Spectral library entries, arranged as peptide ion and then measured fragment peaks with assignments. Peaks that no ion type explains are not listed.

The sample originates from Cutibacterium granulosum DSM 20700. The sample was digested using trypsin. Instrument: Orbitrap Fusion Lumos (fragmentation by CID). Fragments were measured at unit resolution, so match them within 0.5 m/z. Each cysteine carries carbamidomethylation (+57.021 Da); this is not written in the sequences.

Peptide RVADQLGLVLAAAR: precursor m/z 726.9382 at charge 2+
327.21 | 8 = b3; 425.26 | 12 = b4-NH3; 442.27 | 100 = b4; 443.23 | 24 = b4+i; 501.40 | 7 = y5; 553.26 | 4 = b5-NH3; 570.35 | 10 = b5; 600.41 | 13 = y6
683.48 | 5 = b6; 718.28 | 28 = prec-H2O^2; 883.75 | 8 = y9; 994.62 | 15 = y10-NH3; 995.75 | 8 = y10-NH3+i; 1011.71 | 84 = y10; 1012.67 | 56 = y10+i; 1136.68 | 4 = b11
1279.66 | 9 = y13-NH3
Probability: 99%

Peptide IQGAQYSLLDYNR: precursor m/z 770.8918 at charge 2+
242.17 | 30 = b2; 289.13 | 22 = y2; 452.21 | 38 = y3; 481.40 | 17 = b5-NH3; 498.23 | 25 = b5; 567.27 | 100 = y4; 568.40 | 28 = y4+i; 661.39 | 42 = b6
680.25 | 60 = y5; 681.42 | 28 = y5+i; 730.36 | 15 = b7-H2O; 762.24 | 67 = prec-H2O^2; 793.40 | 74 = y6; 794.48 | 16 = y6+i; 861.44 | 36 = b8; 880.48 | 95 = y7
881.48 | 52 = y7+i; 946.48 | 15 = a9; 974.61 | 15 = b9; 1043.58 | 56 = y8; 1089.58 | 34 = b10; 1171.75 | 39 = y9; 1172.70 | 23 = y9+i; 1242.77 | 30 = y10
1299.67 | 99 = y11; 1300.77 | 67 = y11+i
Probability: 99%

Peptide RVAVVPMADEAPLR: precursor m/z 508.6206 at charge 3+
157.09 | 4 = y1-H2O; 256.13 | 28 = b2; 385.21 | 18 = y3; 412.93 | 3 = b8^2; 426.27 | 5 = b4; 456.33 | 26 = y4; 457.24 | 3 = y4+i; 491.31 | 10 = y9-H2O^2
500.39 | 18 = y9^2; 525.38 | 32 = b5; 526.47 | 12 = b5+i; 534.96 | 13 = b10^2; 570.51 | 15 = b11^2; 585.41 | 6 = y5; 586.27 | 1 = y5+i; 634.63 | 100 = y12^2
700.39 | 12 = y6; 701.44 | 6 = y6+i; 753.60 | 6 = b7; 754.49 | 2 = b7+i; 771.41 | 6 = y7; 772.35 | 2 = y7+i; 824.59 | 4 = b8; 999.50 | 3 = y9
Probability: 90%

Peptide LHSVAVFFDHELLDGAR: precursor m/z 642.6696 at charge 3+
246.13 | 5 = y2; 251.18 | 33 = b2; 303.20 | 20 = y3; 320.20 | 8 = b3-H2O; 338.07 | 4 = b3; 418.20 | 4 = y4; 419.26 | 5 = b4-H2O; 456.07 | 12 = y8^2
508.41 | 3 = b5; 531.26 | 8 = y5; 607.36 | 3 = b6; 636.77 | 22 = prec-H2O^3; 660.63 | 9 = y11^2; 745.58 | 9 = y13^2; 773.40 | 8 = y7; 795.00 | 14 = y14^2
812.47 | 7 = b14^2; 829.66 | 10 = y15-H2O^2; 838.82 | 100 = y15^2; 883.54 | 48 = b8-H2O; 884.57 | 21 = b8-H2O+i; 1016.56 | 5 = b9
Probability: 99%

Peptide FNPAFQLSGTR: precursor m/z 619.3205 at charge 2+
234.10 | 2 = a2; 245.10 | 6 = b2-NH3; 262.11 | 29 = b2; 276.20 | 1 = y2; 333.21 | 14 = y3; 405.20 | 18 = y7^2; 413.27 | 4 = b4-NH3; 420.19 | 17 = y4
421.22 | 3 = y4+i; 430.16 | 9 = b4; 431.24 | 2 = b4+i; 489.00 | 100 = y9^2; 533.33 | 10 = y5; 534.25 | 1 = y5+i; 560.26 | 3 = b5-NH3; 577.23 | 10 = b5
578.16 | 2 = b5+i; 610.19 | 25 = prec-H2O^2; 661.40 | 18 = y6; 662.35 | 3 = y6+i; 705.33 | 5 = b6; 706.38 | 2 = b6+i; 801.42 | 4 = b7-NH3; 802.32 | 2 = b7-NH3+i
808.50 | 21 = y7; 809.51 | 8 = y7+i; 818.42 | 9 = b7; 819.41 | 2 = b7+i; 879.41 | 3 = y8; 880.31 | 2 = y8+i; 887.50 | 2 = b8-H2O; 888.55 | 4 = b8-NH3
889.47 | 2 = b8-NH3+i; 905.48 | 6 = b8; 906.49 | 3 = b8+i; 945.53 | 7 = b9-NH3; 946.67 | 3 = b9-NH3+i; 976.58 | 79 = y9; 977.61 | 32 = y9+i; 1090.66 | 15 = y10
1091.74 | 6 = y10+i
Probability: 99%